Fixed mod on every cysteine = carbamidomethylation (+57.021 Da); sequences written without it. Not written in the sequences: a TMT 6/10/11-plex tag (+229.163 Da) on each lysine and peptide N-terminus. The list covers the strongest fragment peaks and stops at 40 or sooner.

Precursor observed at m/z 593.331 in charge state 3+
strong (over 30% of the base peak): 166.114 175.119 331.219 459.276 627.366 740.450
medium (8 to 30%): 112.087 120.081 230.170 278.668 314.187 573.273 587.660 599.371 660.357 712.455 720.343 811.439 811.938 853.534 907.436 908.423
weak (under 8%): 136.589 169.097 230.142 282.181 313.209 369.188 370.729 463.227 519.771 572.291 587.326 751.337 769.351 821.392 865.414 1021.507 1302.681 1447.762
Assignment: TQPALLSTFSGDRR
Reliability: 0.99
Modifications: only the fixed ones
Formula: C74[13C]4H129N22[15N]O24
Calculated monoisotopic mass: 1776.9685 Da
Matched intensity: 85%
Backbone bonds with an ion: 8 of 13
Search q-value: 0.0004
From protein: Phosphatidylinositol-glycan-specific phospholipase D (Gpld1, A6KLE5)
Location: 704-717
Organism: Rattus norvegicus
Order not shown by the fragments: P3-A4, S7-T8, F9-D12
Interpreted peaks: 112.087 [immonium R-NH3], 120.081 [immonium F], 166.114 [y(2)++], 169.097 [PA internal], 175.119 [y(1)], 230.170 [whole tag], 282.181 [PAL internal], 313.209 [y(2)-H2O], 331.219 [b(1)], 369.188 [y(6)++], 459.276 [b(2)], 463.227 [y(8)++], 519.771 [y(9)++], 572.291 [y(5)-H2O], 573.273 [y(5)-NH3], 587.326 [prec-H2O+++], 587.660 [prec-NH3+++], 599.371 [a(4)], 627.366 [b(4)], 660.357 [y(12)++], 712.455 [a(5)], 720.343 [y(6)-NH3], 740.450 [b(5)], 821.392 [y(7)-NH3], 853.534 [b(6)], 907.436 [y(8)-H2O], 908.423 [y(8)-NH3], 1021.507 [y(9)-NH3], 1302.681 [y(12)-NH3], 1447.762 [b(12)]

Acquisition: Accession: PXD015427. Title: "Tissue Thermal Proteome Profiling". Organism: Rattus norvegicus. Proteolysis was carried out with trypsin. The spectra come from Q Exactive, and fragmentation was by HCD.